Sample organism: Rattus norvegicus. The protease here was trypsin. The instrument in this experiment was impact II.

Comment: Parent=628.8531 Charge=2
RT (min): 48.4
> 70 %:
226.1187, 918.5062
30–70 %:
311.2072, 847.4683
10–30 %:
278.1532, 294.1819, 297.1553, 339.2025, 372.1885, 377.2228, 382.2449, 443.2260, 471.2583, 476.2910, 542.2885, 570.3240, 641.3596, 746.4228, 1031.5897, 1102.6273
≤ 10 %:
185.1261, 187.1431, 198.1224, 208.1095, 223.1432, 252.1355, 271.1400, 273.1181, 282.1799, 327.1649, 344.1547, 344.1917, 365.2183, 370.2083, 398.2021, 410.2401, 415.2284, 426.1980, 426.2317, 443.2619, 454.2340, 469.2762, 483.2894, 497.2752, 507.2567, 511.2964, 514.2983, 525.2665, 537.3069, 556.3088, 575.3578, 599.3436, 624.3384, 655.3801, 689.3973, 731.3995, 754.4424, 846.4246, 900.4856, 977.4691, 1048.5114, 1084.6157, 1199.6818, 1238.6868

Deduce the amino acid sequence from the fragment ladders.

Precursor (2+) at m/z 628.8531: neutral mass 1255.692 Da.

y series from the C-terminal end, starting value H2O + H+ (19.018):
y2 278.1532: +259.1354 = tentatively K + M, order unknown
y3 377.2228: +99.0696 = V
y4 476.2910: +99.0682 = V
y5 575.3578: +99.0668 = V
y6 689.3973: +114.0395 = N
y7 746.4228: +57.0255 = G
y8 847.4683: +101.0455 = T
y9 918.5062: +71.0379 = A
y10 1031.5897: +113.0835 = L/I
y11 1102.6273: +71.0376 = A
y12 1199.6818: +97.0545 = P
Last y ion to MH+: 57.02 = G

b ions in order from the N-terminus, measured from a proton (1.007):
b? 226.1187: +225.1114 = tentatively P + Q, order unknown
b? 339.2025: +113.0838 = L/I
b? 410.2401: +71.0376 = A

Partial sequence: GPALATGNVVV[259.1354 Da]. I and L are not distinguished.

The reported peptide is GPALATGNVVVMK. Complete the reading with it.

Gap 259.1354 -> MK (259.135)
Peptide mass: 1255.696 Da (calculated).

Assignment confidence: high
Marked peaks: y2 = 278.15; y3 = 377.22; y4 = 476.29; y5 = 575.36; y6 = 689.40; y7 = 746.42; y8 = 847.47; y9 = 918.51; y10 = 1031.59; y11 = 1102.63; y12 = 1199.68; b3 = 226.12; b4 = 339.20; b5 = 410.24; y11-18 = 1084.62; b3-18 = 208.11; a3 = 198.12; a4 = 311.21; a5 = 382.24; internal GNV = 271.14; internal TGN = 273.12; internal PAL = 282.18; internal ATGN = 344.15; internal GNVV = 370.21; internal TGNV = 372.19